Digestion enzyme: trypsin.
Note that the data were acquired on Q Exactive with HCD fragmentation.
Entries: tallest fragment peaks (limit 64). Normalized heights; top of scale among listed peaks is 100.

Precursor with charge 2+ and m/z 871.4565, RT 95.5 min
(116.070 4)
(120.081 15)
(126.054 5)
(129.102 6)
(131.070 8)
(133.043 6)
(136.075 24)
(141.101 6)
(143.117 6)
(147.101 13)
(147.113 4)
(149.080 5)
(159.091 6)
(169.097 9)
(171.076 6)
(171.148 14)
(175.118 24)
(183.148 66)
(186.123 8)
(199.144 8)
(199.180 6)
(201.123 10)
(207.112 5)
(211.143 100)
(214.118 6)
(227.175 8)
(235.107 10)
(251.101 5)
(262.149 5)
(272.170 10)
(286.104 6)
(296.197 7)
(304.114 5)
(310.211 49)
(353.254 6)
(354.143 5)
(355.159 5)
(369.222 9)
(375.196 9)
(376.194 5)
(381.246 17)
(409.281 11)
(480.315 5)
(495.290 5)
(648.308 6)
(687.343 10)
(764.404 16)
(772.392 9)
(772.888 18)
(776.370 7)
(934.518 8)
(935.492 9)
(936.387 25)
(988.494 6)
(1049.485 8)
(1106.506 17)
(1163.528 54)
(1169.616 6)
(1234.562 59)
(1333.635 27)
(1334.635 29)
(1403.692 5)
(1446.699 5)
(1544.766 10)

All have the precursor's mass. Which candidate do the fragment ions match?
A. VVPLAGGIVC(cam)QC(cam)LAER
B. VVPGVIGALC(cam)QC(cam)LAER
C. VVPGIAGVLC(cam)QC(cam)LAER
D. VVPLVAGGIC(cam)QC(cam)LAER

Final answer: D, VVPLVAGGIC(cam)QC(cam)LAER. In terms of matched b and y ions, the counts are 12 for A, 10 for B, 10 for C and 14 for D.

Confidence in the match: very high
Assignments:
- 175.12: y1
- 375.20: y3
- 648.31: y5
- 776.37: y6
- 1049.49: y8
- 1106.51: y9
- 1163.53: y10
- 1234.56: y11
- 1333.64: y12
- 1446.70: y13
- 772.39: y14++
- 199.14: b2
- 296.20: b3
- 409.28: b4
- 171.15: a2
- 310.21: internal VPL
- 381.25: internal PLVA
- 495.29: internal PLVAGG
- 133.04: immonium C(cam)
- 1334.64: y12 13C